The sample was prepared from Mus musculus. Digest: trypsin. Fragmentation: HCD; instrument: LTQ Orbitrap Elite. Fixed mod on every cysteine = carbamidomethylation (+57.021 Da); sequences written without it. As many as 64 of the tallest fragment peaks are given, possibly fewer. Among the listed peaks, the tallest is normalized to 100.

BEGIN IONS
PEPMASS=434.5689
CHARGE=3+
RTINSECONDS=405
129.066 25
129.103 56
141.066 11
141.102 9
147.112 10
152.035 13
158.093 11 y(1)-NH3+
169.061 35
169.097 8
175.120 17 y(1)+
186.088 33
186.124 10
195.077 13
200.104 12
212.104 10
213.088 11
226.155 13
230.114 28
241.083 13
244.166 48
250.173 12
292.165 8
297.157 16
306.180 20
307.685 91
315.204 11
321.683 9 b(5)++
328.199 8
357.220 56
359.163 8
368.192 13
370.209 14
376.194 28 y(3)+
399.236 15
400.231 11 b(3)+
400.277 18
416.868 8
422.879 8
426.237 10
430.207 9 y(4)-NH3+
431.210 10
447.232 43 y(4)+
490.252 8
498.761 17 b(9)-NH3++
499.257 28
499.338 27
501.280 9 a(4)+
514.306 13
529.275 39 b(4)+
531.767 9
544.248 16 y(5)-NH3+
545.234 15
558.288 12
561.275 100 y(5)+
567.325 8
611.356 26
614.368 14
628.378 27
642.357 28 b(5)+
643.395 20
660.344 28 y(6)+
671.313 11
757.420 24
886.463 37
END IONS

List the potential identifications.
RKDEIVNASNR (99%)
Probable second peptide in the scan: AGAKAPAKAQASAPAQAPK [z=4] - 129.066: b(2)+ | 147.112: y(1)+ | 200.104: b(3)+ | 244.166: y(2)+ | 315.204: y(3)+ | 328.199: b(4)+ | 399.236: b(5)+ | 567.325: b(7)+ | 611.356: y(6)+